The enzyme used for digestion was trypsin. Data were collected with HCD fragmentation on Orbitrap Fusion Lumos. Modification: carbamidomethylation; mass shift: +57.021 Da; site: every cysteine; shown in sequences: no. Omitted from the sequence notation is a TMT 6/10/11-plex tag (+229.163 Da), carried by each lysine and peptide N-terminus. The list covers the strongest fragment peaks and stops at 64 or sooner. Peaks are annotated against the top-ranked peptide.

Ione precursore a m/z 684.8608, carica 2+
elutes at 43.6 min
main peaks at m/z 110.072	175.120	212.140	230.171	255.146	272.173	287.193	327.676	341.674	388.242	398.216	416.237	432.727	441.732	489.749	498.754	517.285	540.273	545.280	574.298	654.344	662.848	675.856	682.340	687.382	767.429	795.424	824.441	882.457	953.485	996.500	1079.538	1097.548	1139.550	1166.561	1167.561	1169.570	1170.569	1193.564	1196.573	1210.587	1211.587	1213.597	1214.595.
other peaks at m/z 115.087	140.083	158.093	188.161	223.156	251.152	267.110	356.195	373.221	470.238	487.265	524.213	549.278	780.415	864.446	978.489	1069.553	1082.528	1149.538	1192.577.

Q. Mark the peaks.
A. 175.120 is y_1 | 272.173 is y_2 | 373.221 is y_3 | 487.265 is y_4 | 574.298 is y_5 | 687.382 is y_6 | 824.441 is y_7 | 953.485 is y_8 | 1082.528 is y_9 | 287.193 is b_1 | 416.237 is b_2 | 545.280 is b_3 | 682.340 is b_4 | 795.424 is b_5 | 398.216 is b_5++ | 882.457 is b_6 | 441.732 is b_6++ | 996.500 is b_7 | 498.754 is b_7++ | 1097.548 is b_8 | 549.278 is b_8++ | 158.093 is y_1-NH3 | 255.146 is y_2-NH3 | 356.195 is y_3-NH3 | 470.238 is y_4-NH3 | 864.446 is b_6-H2O | 432.727 is b_6-H2O++ | 978.489 is b_7-H2O | 489.749 is b_7-H2O++ | 1079.538 is b_8-H2O | 540.273 is b_8-H2O++ | 388.242 is a_2 | 517.285 is a_3 | 654.344 is a_4 | 767.429 is a_5 | 1069.553 is a_8 | 675.856 is precursor-H2O++ | 223.156 is internal-HL-CO | 251.152 is internal-HL | 267.110 is internal-EH | 110.072 is H immonium | 230.171 is intact tag

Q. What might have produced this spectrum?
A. GEEHLSNTPR
Assignment confidence: secure

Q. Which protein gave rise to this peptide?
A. Glutamate--tRNA ligase (gltX, Q250Q8), residues 212 to 221.

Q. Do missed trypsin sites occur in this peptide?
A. No missed cleavages.

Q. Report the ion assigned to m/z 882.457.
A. The ion b_6 gives the peak at m/z 882.457; it corresponds to the first 6 residues (GEEHLS), charge 1+.

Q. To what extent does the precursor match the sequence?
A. That is an error of +5.4 ppm, since the calculated m/z is 684.8571.